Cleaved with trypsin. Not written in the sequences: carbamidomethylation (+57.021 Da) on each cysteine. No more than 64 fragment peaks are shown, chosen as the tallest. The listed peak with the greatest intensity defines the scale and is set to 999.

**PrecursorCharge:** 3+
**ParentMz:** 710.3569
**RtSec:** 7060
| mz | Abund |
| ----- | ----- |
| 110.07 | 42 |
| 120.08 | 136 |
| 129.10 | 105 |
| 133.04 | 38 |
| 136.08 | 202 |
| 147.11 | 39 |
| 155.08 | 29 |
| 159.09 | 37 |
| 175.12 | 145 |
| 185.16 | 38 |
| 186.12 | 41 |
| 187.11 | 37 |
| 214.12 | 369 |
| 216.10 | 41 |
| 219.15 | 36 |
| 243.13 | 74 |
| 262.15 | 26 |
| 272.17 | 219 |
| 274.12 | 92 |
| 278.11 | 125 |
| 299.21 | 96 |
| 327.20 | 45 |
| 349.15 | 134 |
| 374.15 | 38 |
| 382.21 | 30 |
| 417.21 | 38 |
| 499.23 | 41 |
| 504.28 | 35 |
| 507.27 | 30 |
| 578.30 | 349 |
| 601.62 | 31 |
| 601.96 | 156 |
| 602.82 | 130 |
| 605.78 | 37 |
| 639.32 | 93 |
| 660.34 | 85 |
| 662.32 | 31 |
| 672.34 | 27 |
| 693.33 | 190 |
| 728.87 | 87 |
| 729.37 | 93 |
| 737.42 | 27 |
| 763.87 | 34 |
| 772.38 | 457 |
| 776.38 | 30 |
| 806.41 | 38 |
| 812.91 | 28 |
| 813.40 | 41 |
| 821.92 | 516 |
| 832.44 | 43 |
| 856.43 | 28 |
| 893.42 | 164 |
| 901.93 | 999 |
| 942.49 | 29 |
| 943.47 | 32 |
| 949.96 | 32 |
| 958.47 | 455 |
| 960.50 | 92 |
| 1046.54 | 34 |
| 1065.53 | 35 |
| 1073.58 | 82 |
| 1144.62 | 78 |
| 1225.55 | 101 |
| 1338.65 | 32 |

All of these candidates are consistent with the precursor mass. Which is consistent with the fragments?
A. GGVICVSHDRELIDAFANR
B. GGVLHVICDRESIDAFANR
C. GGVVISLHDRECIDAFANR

A fits best.

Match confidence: 99%
Peak assignments: 175.12 = y1, 507.27 = y4, 578.30 = y5, 693.33 = y6, 806.41 = y7, 602.82 = y10 2+, 660.34 = y11 2+, 728.87 = y12 2+, 772.38 = y13 2+, 821.92 = y14 2+, 901.93 = y15 2+, 958.47 = y16 2+, 639.32 = y16 3+, 672.34 = y17 3+, 214.12 = b3, 327.20 = b4, 605.78 = b11 2+, 662.32 = b12 2+, 776.38 = b14 2+, 763.87 = y13-NH3 2+, 812.91 = y14-H2O 2+, 813.40 = y14-NH3 2+, 893.42 = y15-NH3 2+, 949.96 = y16-NH3 2+, 186.12 = a3, 299.21 = a4, 187.11 = int. VS, 243.13 = int. EL, 274.12 = int. IC, 110.07 = imm(H), 120.08 = imm(F), 133.04 = imm(C(cam)), 729.37 = y12 2+ 13C